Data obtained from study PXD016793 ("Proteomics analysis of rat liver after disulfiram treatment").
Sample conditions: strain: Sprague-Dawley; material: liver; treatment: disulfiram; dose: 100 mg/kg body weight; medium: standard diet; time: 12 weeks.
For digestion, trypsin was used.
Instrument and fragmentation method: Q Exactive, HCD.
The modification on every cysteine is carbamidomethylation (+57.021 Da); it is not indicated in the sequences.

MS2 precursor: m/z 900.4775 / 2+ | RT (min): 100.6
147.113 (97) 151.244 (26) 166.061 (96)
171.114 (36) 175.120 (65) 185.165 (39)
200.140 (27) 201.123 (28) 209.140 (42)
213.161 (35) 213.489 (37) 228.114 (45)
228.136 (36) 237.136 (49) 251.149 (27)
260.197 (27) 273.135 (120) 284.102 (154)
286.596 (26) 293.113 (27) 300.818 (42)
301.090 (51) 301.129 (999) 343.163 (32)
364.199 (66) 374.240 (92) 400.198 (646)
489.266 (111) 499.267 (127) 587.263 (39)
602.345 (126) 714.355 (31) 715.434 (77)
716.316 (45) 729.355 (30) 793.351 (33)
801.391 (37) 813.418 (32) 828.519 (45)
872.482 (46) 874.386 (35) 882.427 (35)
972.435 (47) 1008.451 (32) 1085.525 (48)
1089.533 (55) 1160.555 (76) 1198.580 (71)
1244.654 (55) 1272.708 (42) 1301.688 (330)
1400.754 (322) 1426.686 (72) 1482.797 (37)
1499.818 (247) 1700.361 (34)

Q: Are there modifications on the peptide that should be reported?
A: Modifications to report: none.

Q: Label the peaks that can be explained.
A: 147.113 is y1 +K, 260.197 is y2 +L, 374.240 is y3 +N, 489.266 is y4 +D, 602.345 is y5 +L, 715.434 is y6 +L, 828.519 is y7 +L, 1244.654 is y10 +CQQ, 1301.688 is y11 +G, 1400.754 is y12 +V, 1499.818 is y13 +V, 301.129 is b2 +YH, 400.198 is b3 +V, 499.267 is b4 +V, 716.316 is b6 +GC, 972.435 is b8 +QQ, 1085.525 is b9 +L, 1482.797 is y13-NH3, 273.135 is a2, 209.140 is internal HV-CO, 237.136 is internal HV, 343.163 is internal LDN

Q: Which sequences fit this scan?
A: YHVVGCQQLLLDNLK, very high

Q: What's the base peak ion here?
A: The identity of the m/z 301.129 peak is b2: the first 2 residues (YH), charge 1+.

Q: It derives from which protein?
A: Stabilin-2 (Stab2, Q8CFM6), residues 525 to 539 (not unique: other genes encoding it, 1).

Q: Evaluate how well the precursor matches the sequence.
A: Calculated m/z: 900.4773; error: +0.3 ppm.

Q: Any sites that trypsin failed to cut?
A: None were missed.